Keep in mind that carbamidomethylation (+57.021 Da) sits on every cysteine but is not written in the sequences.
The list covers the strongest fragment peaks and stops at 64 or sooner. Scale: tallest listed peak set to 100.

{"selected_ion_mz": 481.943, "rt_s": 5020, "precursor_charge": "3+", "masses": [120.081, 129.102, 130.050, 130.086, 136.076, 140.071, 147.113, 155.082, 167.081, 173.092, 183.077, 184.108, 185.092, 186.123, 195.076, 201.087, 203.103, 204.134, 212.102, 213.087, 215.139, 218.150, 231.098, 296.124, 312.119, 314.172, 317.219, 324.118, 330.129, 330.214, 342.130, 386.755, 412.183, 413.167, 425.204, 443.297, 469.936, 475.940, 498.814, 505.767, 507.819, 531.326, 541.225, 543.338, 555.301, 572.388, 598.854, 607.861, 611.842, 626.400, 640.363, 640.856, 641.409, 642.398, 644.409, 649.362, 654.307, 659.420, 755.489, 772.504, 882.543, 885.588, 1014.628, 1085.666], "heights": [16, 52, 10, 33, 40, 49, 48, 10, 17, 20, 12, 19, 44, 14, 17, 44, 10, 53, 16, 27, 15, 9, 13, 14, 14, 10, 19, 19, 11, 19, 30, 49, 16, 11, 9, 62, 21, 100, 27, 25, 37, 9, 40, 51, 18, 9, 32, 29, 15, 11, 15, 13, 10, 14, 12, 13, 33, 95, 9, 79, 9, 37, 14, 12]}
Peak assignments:
147.113  y1 +K
204.134  y2 +G
317.219  y3 +L
572.388  y5 +RV
659.420  y6 +S
330.214  y6²⁺
772.504  y7 +L
386.755  y7²⁺
885.588  y8 +L
443.297  y8²⁺
1014.628  y9 +E
507.819  y9²⁺
1085.666  y10 +A
543.338  y10²⁺
607.861  y11²⁺ +E
649.362  b12²⁺
129.102  y1-H2O
130.086  y1-NH3
186.123  y2-H2O
641.409  y6-H2O
642.398  y6-NH3
498.814  y9-H2O²⁺
598.854  y11-H2O²⁺
212.102  b2-H2O
213.087  b2-NH3
342.130  b3-NH3
412.183  b4-H2O
413.167  b4-NH3
541.225  b5-H2O
654.307  b6-H2O
505.767  b9-H2O²⁺
555.301  b10-H2O²⁺
611.842  b11-H2O²⁺
475.940  prec-H2O³⁺
173.092  int EA-CO
183.077  int EA-H2O
201.087  int EA
203.103  int TE-CO
231.098  int TE
312.119  int EAE-H2O
314.172  int AEL
330.129  int EAE
Proposed peptide: QTEAELLSRVLGK
Probability correct: 99%
Alternatives: none
Modified residues: none
Intensity explained: 77%
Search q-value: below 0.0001
Protein match: Small ribosomal subunit protein mS31 (LOC113501796, A0A7E5WDV3)
Protein positions: 116-128
Order not fixed by the main ion series: Q1-T2, R9-V10

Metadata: In terms of species, the sample is from Trichoplusia ni. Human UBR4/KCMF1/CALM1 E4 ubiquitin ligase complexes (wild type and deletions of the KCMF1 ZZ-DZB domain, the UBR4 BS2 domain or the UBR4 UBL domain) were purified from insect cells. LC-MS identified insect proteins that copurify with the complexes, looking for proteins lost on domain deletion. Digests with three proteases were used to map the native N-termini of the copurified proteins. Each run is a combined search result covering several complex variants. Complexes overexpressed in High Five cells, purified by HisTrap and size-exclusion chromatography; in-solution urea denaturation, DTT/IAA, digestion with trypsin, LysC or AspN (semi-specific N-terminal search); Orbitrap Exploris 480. Sample details: strain: High Five cells; material: purified recombinant human UBR4/KCMF1/CALM1 complex with copurified insect proteins; extract: HisTrap affinity and size-exclusion purification. Digestion of the proteins employed trypsin. Precursors were fragmented using HCD; instrument: Orbitrap Exploris 480.